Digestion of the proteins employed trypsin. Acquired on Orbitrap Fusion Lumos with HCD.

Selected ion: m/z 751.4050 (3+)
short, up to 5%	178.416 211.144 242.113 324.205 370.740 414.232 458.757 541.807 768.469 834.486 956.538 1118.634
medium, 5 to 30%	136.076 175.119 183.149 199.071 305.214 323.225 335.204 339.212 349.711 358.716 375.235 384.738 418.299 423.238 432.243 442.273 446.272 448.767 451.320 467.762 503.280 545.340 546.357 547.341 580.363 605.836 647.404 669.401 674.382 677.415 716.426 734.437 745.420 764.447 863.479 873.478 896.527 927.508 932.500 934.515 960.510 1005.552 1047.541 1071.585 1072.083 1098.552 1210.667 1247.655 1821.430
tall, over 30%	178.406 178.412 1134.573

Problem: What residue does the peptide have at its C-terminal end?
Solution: It is arginine (R).

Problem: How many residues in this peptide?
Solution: The peptide has 19 residues.

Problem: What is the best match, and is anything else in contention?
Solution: [+304.2071]-LQTSEAALSSSQAEVASLR 99%

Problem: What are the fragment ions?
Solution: 175.119 = y1; 375.235 = y3; 446.272 = y4; 545.340 = y5; 674.382 = y6; 745.420 = y7; 873.478 = y8; 960.510 = y9; 1047.541 = y10; 1134.573 = y11; 1247.655 = y12; 418.299 = b1; 546.357 = b2; 647.404 = b3; 734.437 = b4; 863.479 = b5; 934.515 = b6; 1005.552 = b7; 1118.634 = b8; 716.426 = b4-H2O; 305.214 = tag ion